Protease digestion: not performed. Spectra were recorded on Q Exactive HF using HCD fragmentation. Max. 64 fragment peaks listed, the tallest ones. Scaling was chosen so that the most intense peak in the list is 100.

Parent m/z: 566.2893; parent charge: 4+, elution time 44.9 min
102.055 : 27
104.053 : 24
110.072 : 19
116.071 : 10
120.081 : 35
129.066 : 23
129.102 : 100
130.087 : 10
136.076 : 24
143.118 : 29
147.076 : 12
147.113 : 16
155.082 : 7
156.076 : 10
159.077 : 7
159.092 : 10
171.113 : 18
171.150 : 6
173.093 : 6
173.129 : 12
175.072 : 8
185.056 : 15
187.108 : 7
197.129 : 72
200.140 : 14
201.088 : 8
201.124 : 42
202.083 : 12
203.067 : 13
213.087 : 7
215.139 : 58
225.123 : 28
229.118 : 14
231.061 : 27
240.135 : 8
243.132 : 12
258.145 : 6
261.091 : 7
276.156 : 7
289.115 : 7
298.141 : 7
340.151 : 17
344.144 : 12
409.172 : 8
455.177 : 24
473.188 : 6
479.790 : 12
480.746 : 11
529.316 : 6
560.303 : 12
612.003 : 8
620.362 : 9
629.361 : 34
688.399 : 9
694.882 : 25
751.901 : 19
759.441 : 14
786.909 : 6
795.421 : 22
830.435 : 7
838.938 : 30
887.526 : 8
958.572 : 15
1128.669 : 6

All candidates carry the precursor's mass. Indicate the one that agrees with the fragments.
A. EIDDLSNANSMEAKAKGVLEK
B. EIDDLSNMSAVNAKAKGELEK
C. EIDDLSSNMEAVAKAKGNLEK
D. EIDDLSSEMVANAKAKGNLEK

C, peptide EIDDLSSNMEAVAKAKGNLEK.

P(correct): 99%
Fragment assignments: y1+ = 147.113, y2+ = 276.156, y5+ = 560.303, y6+ = 688.399, y7+ = 759.441, y8+ = 887.526, y9+ = 958.572, y9++ = 479.790, y10++ = 529.316, y11+ = 1128.669, y12++ = 629.361, y13++ = 694.882, y14++ = 751.901, y15++ = 795.421, y16++ = 838.938, b2+ = 243.132, b4+ = 473.188, y1-H2O+ = 129.102, y1-NH3+ = 130.087, y2-H2O+ = 258.145, y12-H2O++ = 620.362, y15-NH3++ = 786.909, y16-NH3++ = 830.435, b2-H2O+ = 225.123, b3-H2O+ = 340.151, b4-H2O+ = 455.177, a1+ = 102.055, a2+ = 215.139, int AV-CO = 143.118, int SS-CO = 147.076, int AV = 171.113, int EA-CO = 173.093, int LS-CO = 173.129, int SS = 175.072, int AK = 200.140, int EA = 201.088, int LS = 201.124, int SN = 202.083, int DD-CO = 203.067, int ID = 229.118, int DD = 231.061, int ME = 261.091, int SSN = 289.115, int IDD = 344.144, M immonium = 104.053